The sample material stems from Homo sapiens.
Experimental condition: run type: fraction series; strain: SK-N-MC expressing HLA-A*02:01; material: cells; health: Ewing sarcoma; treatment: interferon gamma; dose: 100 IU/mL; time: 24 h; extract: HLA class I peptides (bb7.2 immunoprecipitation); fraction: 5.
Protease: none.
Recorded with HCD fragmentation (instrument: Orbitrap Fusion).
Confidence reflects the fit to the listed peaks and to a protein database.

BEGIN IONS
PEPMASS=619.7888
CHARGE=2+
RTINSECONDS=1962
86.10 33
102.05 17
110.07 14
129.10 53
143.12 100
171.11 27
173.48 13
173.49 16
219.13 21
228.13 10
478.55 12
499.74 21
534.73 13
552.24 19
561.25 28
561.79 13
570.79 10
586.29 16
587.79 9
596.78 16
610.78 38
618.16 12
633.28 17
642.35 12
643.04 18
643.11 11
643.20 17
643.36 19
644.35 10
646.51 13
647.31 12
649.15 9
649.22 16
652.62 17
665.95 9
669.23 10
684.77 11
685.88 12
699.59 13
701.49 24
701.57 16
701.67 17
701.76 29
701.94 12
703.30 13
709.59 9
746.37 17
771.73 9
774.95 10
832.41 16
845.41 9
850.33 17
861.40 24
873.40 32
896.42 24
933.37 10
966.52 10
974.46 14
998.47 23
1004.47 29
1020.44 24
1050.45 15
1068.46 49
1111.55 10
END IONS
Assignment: GLGDSRTGEM[+15.9949]TV
Reliability: high
Molecular formula: C48H83N15O21S
Calculated monoisotopic mass: 1237.5609 Da
Error: +1.8 ppm
Explained intensity: 43%
Backbone bonds with an ion: 7 of 11
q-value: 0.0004
Source protein: DNA-directed RNA polymerase III subunit RPC4 (POLR3D, P05423)
Stretches of unproven order: G1-L2, S5-R6, T7-E9
Matched peaks: [(219.13, "y(2)"), (896.42, "y(8)"), (1068.46, "y(10)"), (534.73, "y(10)^2+"), (171.11, "b(2)"), (228.13, "b(3)"), (586.29, "b(6)"), (873.40, "b(9)"), (1020.44, "b(10)"), (561.25, "b(11)^2+"), (832.41, "y(8)-64"), (1004.47, "y(10)-64"), (1050.45, "y(10)-18"), (143.12, "a(2)"), (845.41, "a(9)"), (587.79, "p-64^2+"), (610.78, "p-18^2+"), (86.10, "immonium L/I"), (102.05, "immonium E")]